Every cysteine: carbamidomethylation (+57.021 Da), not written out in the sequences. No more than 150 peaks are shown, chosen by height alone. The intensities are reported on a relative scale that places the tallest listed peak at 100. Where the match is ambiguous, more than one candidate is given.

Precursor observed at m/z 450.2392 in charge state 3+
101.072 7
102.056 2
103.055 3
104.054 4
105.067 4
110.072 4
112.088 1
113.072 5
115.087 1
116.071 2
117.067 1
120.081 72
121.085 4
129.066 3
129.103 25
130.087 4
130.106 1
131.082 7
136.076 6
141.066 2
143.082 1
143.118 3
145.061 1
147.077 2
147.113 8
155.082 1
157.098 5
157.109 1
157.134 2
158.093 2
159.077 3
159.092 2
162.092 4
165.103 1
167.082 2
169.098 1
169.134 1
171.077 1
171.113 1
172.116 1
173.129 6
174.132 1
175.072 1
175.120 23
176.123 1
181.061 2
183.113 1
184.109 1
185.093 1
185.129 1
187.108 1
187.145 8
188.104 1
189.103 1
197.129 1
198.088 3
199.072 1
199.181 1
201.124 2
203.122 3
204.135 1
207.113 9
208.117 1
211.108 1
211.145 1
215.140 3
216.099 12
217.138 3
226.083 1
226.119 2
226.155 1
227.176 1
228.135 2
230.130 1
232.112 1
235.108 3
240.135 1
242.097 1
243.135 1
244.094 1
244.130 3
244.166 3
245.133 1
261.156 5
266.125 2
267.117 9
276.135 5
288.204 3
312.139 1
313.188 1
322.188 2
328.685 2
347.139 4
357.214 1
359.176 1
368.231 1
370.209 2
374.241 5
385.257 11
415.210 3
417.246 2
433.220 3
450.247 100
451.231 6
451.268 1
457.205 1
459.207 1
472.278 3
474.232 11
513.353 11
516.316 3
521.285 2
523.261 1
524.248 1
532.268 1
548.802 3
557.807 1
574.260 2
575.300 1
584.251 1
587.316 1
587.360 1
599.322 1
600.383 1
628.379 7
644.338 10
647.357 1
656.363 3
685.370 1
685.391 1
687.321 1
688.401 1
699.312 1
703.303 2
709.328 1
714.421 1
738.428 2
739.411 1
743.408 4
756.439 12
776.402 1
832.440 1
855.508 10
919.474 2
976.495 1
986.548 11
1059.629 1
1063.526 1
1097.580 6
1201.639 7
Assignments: y_1 at 175.12; y_2 at 288.20; y_3 at 385.26; y_4 at 513.35; y_5 at 628.38; y_6 at 756.44; y_7 at 855.51; y_8 at 986.55; y_9++ at 557.81; y_10 at 1201.64; b_2 at 235.11; y_1-H2O at 157.11; y_1-NH3 at 158.09; y_3-NH3 at 368.23; y_6-H2O at 738.43; y_6-NH3 at 739.41; y_6-NH3++ at 370.21; y_9-NH3 at 1097.58; y_9-H2O++ at 548.80; a_2 at 207.11; int(SQ-CO) at 188.10; int(SQ-H2O) at 198.09; int(PL) at 211.15; int(SQ) at 216.10; int(KP) at 226.16; int(VQ) at 228.14; int(QD) at 244.09; int(DK) at 244.13; int(SQM) at 347.14; int(QMV) at 359.18; imm Q at 101.07; imm M at 104.05; imm R-NH3 at 112.09; imm F at 120.08; imm F 13C at 121.09; y_1 13C at 176.12; a_2 13C at 208.12; int(DK) 13C at 245.13
Likeliest peptide: FSQMVQDKPLR (very high)
PTMs: none; Molecular formula: C59H97N17O17S; Monoisotopic mass: 1347.6969 Da; Cleavages seen: 10 of 10; From protein: Coiled-coil domain-containing protein 86 (Ccdc86, Q9JJ89); Neutral mass: 1347.696 Da; Residues whose order the peaks leave open: none

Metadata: Organism(s): Mus musculus. Digestion was done with trypsin. Note that the instrument was Q Exactive HF. Fragments with a clear isotope pattern were recalculated as singly charged ions.